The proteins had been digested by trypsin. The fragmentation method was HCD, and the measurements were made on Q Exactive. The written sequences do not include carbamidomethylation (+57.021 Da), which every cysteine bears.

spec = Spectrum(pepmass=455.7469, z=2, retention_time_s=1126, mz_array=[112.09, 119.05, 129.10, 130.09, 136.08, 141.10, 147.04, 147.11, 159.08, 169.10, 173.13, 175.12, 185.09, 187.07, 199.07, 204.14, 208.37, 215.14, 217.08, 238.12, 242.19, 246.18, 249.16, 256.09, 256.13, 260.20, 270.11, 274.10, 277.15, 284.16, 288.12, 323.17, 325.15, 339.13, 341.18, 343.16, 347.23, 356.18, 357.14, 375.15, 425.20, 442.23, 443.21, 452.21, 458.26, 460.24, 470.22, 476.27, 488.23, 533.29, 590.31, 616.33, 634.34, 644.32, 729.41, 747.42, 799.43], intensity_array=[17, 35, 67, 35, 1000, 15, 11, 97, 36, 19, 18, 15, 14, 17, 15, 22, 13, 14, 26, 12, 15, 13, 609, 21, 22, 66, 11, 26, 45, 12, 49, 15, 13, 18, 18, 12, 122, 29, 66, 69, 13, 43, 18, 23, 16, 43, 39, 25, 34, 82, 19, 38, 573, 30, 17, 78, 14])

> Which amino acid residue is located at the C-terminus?
Residue: lysine (K).

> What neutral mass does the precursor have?
In daltons, 909.479, from (m/z − 1.00728) × 2.

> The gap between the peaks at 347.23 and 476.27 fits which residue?
Difference 129.04, in line with glutamate (E) (residue mass 129.04).

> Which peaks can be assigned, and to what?
147.11 is y1 +K | 260.20 is y2 +L | 347.23 is y3 +S | 476.27 is y4 +E | 533.29 is y5 +G | 634.34 is y6 +T | 747.42 is y7 +I | 277.15 is b2 +YI | 129.10 is y1-H2O | 130.09 is y1-NH3 | 242.19 is y2-H2O | 458.26 is y4-H2O | 616.33 is y6-H2O | 729.41 is y7-H2O | 249.16 is a2 | 159.08 is int TG | 187.07 is int GE | 199.07 is int ES-H2O | 215.14 is int IT | 217.08 is int ES | 256.09 is int GES-H2O | 270.11 is int TGE-H2O | 274.10 is int GES | 288.12 is int TGE | 375.15 is int TGES | 136.08 is Y immonium

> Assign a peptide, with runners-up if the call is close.
YITGESLK, secure, 99%

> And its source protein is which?
Histidine kinase/HSP90-like ATPase domain-containing protein (BJF96_g10073, A0AA44W839), residues 467 to 474; the same sequence is also encoded elsewhere (other genes: 1).

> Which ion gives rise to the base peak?
m/z 136.08, ion Y immonium, the immonium ion of tyrosine.